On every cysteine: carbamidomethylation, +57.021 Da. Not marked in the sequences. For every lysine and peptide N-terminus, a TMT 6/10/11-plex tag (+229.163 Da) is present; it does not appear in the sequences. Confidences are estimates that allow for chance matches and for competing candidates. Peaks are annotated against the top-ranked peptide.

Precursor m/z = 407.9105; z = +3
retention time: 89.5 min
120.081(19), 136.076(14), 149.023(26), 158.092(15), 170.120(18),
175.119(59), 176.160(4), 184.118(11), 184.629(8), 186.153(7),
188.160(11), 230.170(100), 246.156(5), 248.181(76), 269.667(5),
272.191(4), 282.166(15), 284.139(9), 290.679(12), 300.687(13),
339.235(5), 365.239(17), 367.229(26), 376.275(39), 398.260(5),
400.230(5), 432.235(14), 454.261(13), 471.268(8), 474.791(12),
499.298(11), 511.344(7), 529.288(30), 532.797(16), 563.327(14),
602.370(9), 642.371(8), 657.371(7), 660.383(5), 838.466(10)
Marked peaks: 175.119 y1 +R, 246.156 y2 +A, 432.235 y3 +W, 529.288 y4 +P, 642.371 y5 +L, 367.229 b1 +H, 184.118 b1^2+, 290.679 b3^2+ +GR, 158.092 y1-NH3, 838.466 y7-NH3, 563.327 b3-NH3, 282.166 b3-NH3^2+, 339.235 a1, 230.170 intact tag
Peptide candidates:
1. HGRLPWAR [0.99]
Calculated monoisotopic mass: 1220.7093 Da; Mass error: +0.3 ppm; Share of listed intensity explained: 47%; Order taken from the database: G2-R3

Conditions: Material from Homo sapiens was analysed. Sample details: material: lung tissue; clinical group: never-smoker lung adenocarcinoma without EGFR or ALK alteration; extract: tryptic peptides, high-pH reversed-phase fraction, global proteome; fraction: 9. Proteolysis: trypsin. Fragmentation by HCD; spectra measured on Q Exactive.